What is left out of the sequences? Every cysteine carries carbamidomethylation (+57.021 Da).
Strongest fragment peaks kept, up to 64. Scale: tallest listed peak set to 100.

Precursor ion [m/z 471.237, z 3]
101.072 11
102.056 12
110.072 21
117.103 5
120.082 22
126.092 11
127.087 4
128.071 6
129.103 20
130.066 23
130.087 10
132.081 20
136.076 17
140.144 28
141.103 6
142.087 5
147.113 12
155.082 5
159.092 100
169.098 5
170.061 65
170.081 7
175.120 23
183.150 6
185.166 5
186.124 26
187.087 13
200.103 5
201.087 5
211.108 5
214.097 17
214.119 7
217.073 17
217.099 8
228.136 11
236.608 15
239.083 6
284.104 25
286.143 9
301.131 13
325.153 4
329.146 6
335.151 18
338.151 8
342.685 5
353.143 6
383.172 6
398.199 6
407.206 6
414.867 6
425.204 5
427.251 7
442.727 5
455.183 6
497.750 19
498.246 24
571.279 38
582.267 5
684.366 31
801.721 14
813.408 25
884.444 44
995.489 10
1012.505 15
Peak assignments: 175.120 = y1, 335.151 = y2, 236.608 = y3++, 571.279 = y4, 286.143 = y4++, 684.366 = y5, 342.685 = y5++, 813.408 = y6, 407.206 = y6++, 884.444 = y7, 442.727 = y7++, 1012.505 = y8, 301.131 = b2, 455.183 = y3-NH3, 398.199 = y6-H2O++, 497.750 = y8-H2O++, 498.246 = y8-NH3++, 284.104 = b2-NH3, 383.172 = b3-NH3, 582.267 = b5-NH3, 186.124 = internal-NV-CO, 200.103 = internal-QA, 201.087 = internal-AE, 214.119 = internal-NV, 228.136 = internal-VQ, 329.146 = internal-QAE, 101.072 = imm. Q, 102.056 = imm. E, 110.072 = imm. H, 159.092 = imm. W
Shortlist:
#1 WNVQAELVHCR (prob. 50%)
#2 WNVQAEIVHCR (prob. 50%)

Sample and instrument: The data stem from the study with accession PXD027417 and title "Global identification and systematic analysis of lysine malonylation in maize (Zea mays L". Sample: Zea mays. The sample: strain: Qingnong-11; material: young leaves; time: four-leaf stage; setting: greenhouse, 25 °C; extract: anti-malonyllysine antibody enrichment of tryptic peptides. The digestion used trypsin. Mass spectrometer Q Exactive Plus, fragmentation HCD.